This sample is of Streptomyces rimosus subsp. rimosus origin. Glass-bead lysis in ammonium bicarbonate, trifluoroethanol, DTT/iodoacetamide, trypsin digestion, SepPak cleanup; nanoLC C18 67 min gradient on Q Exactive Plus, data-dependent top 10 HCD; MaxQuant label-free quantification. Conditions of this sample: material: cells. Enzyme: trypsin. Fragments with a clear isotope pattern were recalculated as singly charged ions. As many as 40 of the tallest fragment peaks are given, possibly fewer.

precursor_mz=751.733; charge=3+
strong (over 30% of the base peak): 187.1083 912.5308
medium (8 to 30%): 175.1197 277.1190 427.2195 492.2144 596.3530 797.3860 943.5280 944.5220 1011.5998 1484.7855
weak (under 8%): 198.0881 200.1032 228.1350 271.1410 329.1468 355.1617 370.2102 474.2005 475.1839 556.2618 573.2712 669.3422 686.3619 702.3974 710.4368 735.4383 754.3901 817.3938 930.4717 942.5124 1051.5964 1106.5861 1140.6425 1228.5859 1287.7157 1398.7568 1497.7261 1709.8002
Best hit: VGAAAVTKPGAQPSYPTLDELPA (60%)
Measured neutral mass: 2252.177 Da
Ions assigned: y2 = 187.11; b3 = 228.14; b5 = 370.21; b12 = 1051.60